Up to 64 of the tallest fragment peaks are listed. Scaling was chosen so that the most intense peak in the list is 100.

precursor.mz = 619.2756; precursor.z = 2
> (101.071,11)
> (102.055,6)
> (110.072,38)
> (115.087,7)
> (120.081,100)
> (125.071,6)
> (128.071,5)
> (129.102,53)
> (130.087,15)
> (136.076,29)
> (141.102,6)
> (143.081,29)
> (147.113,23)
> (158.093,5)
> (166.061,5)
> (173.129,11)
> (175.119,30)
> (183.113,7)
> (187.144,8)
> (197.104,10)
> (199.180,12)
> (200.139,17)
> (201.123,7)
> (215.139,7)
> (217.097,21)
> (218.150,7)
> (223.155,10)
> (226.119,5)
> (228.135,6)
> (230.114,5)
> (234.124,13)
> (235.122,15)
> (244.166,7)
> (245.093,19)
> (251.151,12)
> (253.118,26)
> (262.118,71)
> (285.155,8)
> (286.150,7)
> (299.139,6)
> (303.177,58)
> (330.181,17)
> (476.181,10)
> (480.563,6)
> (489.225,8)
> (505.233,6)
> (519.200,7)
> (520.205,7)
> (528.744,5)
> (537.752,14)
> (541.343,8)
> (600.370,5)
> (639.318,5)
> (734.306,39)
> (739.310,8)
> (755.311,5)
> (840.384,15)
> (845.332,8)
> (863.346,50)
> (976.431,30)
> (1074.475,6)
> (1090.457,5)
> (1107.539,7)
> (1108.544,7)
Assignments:
y1+: 175.119
y2+: 303.177
y4+: 505.233
y6+: 734.306
y7+: 863.346
y8+: 976.431
b2+: 262.118
y1-NH3+: 158.093
y2-NH3+: 286.150
y7-H2O+: 845.332
b2-NH3+: 245.093
a2+: 234.124
NI-CO internal: 200.139
NI internal: 228.135
immonium Q: 101.071
immonium E: 102.055
immonium F: 120.081
Candidates, best first:
1. FNIEDNSDQR | high
Mods: none | Chemical formula: C50H76N16O21 | Backbone bonds with an ion: 6 of 9 | From protein: GM02612p (Dmel\CG7974, Q9W0A9) | Residues: 244-253 | Protein's organism: Drosophila melanogaster

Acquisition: Species sampled: Drosophila melanogaster. Protease for the digest: trypsin. The spectra come from Q Exactive, and fragmentation was by HCD.